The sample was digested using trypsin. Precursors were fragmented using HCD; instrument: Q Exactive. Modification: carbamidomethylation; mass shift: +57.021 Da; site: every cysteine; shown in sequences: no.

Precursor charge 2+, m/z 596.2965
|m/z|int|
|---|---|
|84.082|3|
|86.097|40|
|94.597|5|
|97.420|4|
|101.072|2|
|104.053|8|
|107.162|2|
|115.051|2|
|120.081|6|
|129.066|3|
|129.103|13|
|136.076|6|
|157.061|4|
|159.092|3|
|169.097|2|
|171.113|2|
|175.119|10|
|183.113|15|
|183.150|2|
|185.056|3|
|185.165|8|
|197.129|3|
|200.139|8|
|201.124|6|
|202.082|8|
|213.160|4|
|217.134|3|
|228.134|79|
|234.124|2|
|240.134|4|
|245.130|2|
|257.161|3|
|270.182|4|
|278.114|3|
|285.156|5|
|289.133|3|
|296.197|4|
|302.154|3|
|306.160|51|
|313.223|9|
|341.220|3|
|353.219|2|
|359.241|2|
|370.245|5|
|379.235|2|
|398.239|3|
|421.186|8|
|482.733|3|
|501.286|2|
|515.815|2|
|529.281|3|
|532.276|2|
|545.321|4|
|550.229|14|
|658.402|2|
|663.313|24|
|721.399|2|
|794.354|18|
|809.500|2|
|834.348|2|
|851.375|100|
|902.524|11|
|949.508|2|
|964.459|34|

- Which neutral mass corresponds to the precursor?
  From (m/z − 1.00728) × 2 we get 1190.578 Da.

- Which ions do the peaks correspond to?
  y1 175.119
y2 306.160
y3 421.186
y4 550.229
y5 663.313
y6 794.354
y7 851.375
y8 964.459
y8^2+ 482.733
b2 129.066
b3 228.134
b4 341.220
b5 398.239
b6 529.281
y2-NH3 289.133
y7-NH3 834.348
a2 101.072
a3 200.139
a4 313.223
a5 370.245
a6 501.286
int LG 171.113
int VL-CO 185.165
int VL 213.160
int ML 245.130
int GVL 270.182
int LGM 302.154
Imm-L/I 86.097
Imm-M 104.053

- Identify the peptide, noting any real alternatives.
  AGVLGMLEDMR
Posterior probability: 0.99

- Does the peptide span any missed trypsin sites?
  Zero.

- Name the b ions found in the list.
  b2, b3, b4, b5 and b6.

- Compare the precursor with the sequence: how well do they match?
  The error is -0.3 ppm, given a calculated m/z of 596.2967.

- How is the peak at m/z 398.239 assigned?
  The ion observed at m/z 398.239 is b5. It represents the first 5 residues (AGVLG), charge 1+.